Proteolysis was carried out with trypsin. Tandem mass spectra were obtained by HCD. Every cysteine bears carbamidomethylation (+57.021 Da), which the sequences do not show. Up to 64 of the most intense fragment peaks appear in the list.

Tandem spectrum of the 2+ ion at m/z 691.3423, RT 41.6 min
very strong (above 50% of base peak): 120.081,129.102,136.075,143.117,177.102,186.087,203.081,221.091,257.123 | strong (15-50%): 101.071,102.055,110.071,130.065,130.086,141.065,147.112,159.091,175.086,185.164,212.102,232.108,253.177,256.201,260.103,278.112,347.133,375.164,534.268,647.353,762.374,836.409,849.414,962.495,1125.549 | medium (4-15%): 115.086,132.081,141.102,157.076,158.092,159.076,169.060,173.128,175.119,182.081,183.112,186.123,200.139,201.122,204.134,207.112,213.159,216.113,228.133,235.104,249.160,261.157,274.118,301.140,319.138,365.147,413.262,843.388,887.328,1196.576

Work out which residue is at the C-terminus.
The residue is lysine (K).

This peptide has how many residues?
It contains 13 residues.

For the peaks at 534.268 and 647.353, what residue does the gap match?
Subtraction gives 113.085, which matches the residue mass of leucine or isoleucine (L/I) (113.084).

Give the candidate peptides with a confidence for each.
#1 ANAYLSDLGGCIK: 0.99

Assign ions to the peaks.
y(1)-H2O at 129.102 | y(1)-NH3 at 130.086 | imm. Y at 136.075 | y(1) at 147.112 | a(2) at 158.092 | b(2)-NH3 at 169.060 | b(2) at 186.087 | int LGG at 228.133 | b(3) at 257.123 | y(5) at 534.268 | y(6) at 647.353 | y(7) at 762.374 | y(8) at 849.414 | y(9) at 962.495 | y(10) at 1125.549

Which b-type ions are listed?
b2 and b3.